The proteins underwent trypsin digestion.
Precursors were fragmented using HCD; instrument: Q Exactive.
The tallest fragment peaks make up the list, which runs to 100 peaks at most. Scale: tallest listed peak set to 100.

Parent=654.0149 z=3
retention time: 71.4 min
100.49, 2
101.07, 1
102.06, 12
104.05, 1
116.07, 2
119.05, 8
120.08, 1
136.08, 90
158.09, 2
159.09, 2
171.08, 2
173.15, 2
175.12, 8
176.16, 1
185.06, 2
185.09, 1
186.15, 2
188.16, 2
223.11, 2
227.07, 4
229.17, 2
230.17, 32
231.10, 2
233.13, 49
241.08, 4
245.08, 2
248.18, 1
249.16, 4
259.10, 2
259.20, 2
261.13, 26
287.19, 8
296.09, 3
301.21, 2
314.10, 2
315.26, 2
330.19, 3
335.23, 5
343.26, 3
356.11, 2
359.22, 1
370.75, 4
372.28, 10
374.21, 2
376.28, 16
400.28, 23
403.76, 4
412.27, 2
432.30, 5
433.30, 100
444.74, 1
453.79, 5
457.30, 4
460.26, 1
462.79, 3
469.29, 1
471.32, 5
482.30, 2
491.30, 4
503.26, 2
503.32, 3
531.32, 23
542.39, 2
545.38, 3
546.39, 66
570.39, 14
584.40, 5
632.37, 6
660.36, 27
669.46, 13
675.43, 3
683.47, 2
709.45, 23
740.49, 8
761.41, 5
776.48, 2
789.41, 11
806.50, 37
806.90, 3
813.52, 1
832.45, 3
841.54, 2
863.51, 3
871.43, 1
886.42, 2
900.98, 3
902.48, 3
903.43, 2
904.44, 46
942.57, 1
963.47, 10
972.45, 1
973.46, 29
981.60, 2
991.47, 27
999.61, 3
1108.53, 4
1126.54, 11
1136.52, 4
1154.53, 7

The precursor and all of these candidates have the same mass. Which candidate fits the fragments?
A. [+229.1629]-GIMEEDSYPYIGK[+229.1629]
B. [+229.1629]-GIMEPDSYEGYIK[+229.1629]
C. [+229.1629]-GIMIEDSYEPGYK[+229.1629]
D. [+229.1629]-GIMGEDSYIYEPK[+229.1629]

Candidate A.

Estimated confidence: 0.99
Peak labels:
mz,ion
102.06,immonium E
104.05,immonium M
136.08,immonium Y
227.07,int. ED-18
230.17,whole tag
231.10,int. EE-28
233.13,int. YP-28
241.08,int. EE-18
245.08,int. ED
259.10,int. EE
259.20,a1
261.13,int. YP
287.19,b1
372.28,a2
374.21,int. PYI
376.28,y1
400.28,b2
403.76,y5^2
433.30,y2
503.32,a3
531.32,b3
546.39,y3
632.37,a4
660.36,b4
709.45,y4
761.41,a5
789.41,b5
806.50,y5
886.42,b6-18
904.44,b6
963.47,a7
973.46,b7-18
991.47,b7
1126.54,a8
1136.52,b8-18
1154.53,b8
Probable co-eluting peptide: [+229.1629]-AVGIVATTGVSTEIGK[+229.1629], 3+, precursor 654.40. Ions: b3 457.30, b4 570.39, b5 669.46, y4 675.43, b6 740.49, y5 776.48, b7 841.54, y6 863.51, b9 999.61